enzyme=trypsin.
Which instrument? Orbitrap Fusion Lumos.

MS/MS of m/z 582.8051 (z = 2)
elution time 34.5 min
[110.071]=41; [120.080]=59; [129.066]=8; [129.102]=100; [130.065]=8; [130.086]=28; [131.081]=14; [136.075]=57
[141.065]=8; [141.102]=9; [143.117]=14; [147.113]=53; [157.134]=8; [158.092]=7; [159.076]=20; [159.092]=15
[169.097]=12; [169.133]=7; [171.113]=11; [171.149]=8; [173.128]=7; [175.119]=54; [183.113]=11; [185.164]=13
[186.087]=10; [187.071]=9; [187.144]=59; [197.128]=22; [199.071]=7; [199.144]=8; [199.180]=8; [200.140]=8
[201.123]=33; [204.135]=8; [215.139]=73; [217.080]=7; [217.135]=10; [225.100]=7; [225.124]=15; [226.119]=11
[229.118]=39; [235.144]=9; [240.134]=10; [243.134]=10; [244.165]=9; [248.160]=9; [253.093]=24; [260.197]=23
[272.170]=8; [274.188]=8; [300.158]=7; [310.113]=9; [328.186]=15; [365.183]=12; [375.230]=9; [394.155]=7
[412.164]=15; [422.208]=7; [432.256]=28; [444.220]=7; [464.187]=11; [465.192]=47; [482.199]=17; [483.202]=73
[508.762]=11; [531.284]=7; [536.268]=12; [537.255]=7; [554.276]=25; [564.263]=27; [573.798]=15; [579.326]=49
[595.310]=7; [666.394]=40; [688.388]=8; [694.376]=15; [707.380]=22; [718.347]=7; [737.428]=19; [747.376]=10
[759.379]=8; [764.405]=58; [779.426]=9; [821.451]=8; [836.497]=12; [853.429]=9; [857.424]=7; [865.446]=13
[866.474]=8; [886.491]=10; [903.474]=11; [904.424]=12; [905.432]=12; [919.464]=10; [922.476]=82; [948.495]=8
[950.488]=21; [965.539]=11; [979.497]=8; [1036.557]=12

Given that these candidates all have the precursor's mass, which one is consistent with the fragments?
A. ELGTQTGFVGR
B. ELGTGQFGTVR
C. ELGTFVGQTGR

Option B.

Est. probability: 99%
Labelled peaks:
- immonium F, 120.080
- y1-NH3, 158.092
- y1, 175.119
- a2, 215.139
- b2-H2O, 225.124
- b2, 243.134
- y2, 274.188
- b3, 300.158
- y3, 375.230
- y4, 432.256
- prec-H2O++, 573.798
- y5, 579.326
- y6, 707.380
- y7-NH3, 747.376
- y7, 764.405
- y8, 865.446
- y9, 922.476